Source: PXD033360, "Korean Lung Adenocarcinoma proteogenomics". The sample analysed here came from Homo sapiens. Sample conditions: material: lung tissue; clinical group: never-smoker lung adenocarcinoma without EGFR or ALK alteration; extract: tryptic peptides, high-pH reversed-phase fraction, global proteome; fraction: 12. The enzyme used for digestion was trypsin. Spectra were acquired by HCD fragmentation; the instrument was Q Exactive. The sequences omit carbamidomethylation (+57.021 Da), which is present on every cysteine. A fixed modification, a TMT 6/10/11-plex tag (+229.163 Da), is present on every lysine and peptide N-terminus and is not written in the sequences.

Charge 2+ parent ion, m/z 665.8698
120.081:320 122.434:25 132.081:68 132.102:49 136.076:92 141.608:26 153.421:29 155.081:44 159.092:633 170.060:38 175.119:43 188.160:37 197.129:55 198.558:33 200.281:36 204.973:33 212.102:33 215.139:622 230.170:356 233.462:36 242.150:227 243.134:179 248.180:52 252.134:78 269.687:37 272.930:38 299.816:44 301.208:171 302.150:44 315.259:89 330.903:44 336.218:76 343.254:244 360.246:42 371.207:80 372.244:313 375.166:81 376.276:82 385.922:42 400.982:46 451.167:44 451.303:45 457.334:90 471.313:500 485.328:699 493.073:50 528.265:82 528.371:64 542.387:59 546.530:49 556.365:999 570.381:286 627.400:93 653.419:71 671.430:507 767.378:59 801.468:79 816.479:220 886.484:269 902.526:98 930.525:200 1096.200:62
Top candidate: AALAPYNWPV (prob. 99%)
Elemental formula: C62[13C]4H96N13[15N]O15
Mass error: -2.5 ppm
Share of listed intensity explained: 52%
Cleavages seen: 8 of 9
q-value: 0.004
Organism: Homo sapiens
Cleavage: one end was not made by the enzyme
Matched peaks:
136.076  immonium Y
159.092  immonium W
197.129  y2-H2O
215.139  y2
230.170  tag ion
301.208  b1
372.244  b2
375.166  internal PYN
457.334  a3
485.328  b3
528.371  a4
556.365  b4
653.419  b5
816.479  b6
902.526  a7
930.525  b7